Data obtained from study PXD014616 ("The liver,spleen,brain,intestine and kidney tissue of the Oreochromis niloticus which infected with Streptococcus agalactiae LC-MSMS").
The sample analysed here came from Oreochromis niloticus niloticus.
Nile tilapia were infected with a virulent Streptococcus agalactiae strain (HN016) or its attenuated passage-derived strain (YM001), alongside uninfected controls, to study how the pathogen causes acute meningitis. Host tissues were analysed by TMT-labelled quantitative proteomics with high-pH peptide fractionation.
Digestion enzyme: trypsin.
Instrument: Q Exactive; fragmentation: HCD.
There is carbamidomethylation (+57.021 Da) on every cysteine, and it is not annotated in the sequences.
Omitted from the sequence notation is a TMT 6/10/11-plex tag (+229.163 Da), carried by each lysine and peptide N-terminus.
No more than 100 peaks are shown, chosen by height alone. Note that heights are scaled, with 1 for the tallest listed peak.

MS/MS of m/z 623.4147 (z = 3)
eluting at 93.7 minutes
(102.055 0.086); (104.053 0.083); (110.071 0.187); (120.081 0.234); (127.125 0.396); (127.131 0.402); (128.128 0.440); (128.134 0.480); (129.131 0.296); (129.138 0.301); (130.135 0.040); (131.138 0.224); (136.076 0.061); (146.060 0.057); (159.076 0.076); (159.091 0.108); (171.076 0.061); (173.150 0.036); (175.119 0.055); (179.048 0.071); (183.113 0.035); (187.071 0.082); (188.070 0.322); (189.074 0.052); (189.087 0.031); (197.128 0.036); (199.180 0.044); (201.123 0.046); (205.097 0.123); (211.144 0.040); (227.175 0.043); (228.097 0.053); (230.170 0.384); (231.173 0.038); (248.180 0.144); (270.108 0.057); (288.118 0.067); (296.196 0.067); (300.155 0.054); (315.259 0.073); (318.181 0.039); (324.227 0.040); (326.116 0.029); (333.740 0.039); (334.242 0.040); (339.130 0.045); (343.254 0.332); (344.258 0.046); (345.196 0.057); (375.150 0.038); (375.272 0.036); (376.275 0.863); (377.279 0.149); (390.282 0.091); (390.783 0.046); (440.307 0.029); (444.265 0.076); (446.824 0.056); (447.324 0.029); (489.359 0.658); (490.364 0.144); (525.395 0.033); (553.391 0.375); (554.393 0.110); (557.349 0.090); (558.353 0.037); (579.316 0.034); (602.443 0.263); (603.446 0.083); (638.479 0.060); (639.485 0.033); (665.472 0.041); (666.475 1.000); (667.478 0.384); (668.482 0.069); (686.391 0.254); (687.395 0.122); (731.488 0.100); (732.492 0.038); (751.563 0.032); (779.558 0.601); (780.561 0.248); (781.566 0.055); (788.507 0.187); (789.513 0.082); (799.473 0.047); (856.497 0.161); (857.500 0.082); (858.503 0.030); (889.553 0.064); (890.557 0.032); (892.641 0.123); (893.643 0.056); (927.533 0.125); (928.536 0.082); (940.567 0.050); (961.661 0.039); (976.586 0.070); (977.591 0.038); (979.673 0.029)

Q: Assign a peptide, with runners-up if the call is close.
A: LPLLILSTGELLK
P(correct): 0.99

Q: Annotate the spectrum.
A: immonium E 102.055, tag reporter 127.125, tag reporter 127.131, tag reporter 128.128, tag reporter 128.134, tag reporter 129.131, tag reporter 129.138, tag reporter 130.135, tag reporter 131.138, internal TG 159.076, internal ST-H2O 171.076, internal LS-H2O 183.113, internal GE 187.071, internal ST 189.087, internal LL-CO 199.180, internal LS 201.123, internal PL 211.144, internal LL 227.175, intact tag 230.170, intact tag iso1 231.173, internal TGE-H2O 270.108, internal TGE 288.118, internal GEL 300.155, a1 315.259, internal PLL 324.227, b1 343.254, b1 iso1 344.258, internal STGE 375.150, y1 376.275, y1 iso1 377.279, b2 440.307, y2 489.359, y2 iso1 490.364, a3 525.395, b3 553.391, b3 iso1 554.393, y3 602.443, y3 iso1 603.446, a4 638.479, a4 iso1 639.485, b4 666.475, b4 iso1 667.478, b4 iso2 668.482, y4 731.488, y4 iso1 732.492, a5 751.563, b5 779.558, b5 iso1 780.561, b5 iso2 781.566, y5 788.507, y5 iso1 789.513, y6 889.553, y6 iso1 890.557, b6 892.641, b6 iso1 893.643, b7-H2O 961.661, y7 976.586, y7 iso1 977.591, b7 979.673

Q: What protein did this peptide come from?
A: Ciliary neurotrophic factor (A0A669BYL5), residues 97 to 109.

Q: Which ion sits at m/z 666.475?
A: That's b4 at m/z 666.475, in other words the first 4 residues (LPLL), charge 1+.

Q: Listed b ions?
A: b1, b2, b3, b4, b5, b6 and b7.

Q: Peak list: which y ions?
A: y1, y2, y3, y4, y5, y6 and y7.